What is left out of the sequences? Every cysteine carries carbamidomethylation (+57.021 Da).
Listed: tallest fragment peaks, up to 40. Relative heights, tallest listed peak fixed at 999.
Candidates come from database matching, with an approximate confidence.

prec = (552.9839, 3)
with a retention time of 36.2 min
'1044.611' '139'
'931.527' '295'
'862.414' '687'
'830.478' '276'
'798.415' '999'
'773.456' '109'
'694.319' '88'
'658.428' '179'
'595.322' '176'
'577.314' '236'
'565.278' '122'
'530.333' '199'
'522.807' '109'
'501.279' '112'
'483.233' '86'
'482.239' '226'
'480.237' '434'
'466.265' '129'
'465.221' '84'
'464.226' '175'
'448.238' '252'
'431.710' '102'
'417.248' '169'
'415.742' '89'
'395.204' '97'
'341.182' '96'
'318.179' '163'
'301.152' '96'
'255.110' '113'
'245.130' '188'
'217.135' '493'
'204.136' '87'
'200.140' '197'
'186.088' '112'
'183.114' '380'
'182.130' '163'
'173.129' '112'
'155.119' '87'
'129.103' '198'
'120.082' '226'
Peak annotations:
| m/z | ion |
|---|---|
| 129.103 | y1-H2O+ |
| 200.140 | a2+ |
| 204.136 | y2+ |
| 301.152 | y3-NH3+ |
| 318.179 | y3+ |
| 395.204 | b4-H2O+ |
| 415.742 | y8++ |
| 417.248 | y4+ |
| 466.265 | y9++ |
| 482.239 | b5-H2O+ |
| 522.807 | y10++ |
| 530.333 | y5+ |
| 595.322 | b6-H2O+ |
| 658.428 | y6+ |
| 773.456 | y7+ |
| 830.478 | y8+ |
| 931.527 | y9+ |
| 1044.611 | y10+ |
Possible identities: {"QVANSIITGN[+0.9840]KIVNGK": "99%"}
Bonds covered: 9 of 15; Protein match: Transmembrane protease serine 11B (TMPRSS11B, Q86T26); Location: 174-189; Organism: Homo sapiens

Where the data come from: The sample was sourced from Homo sapiens. Proteins were subjected to digestion with trypsin. Fragmentation used: HCD.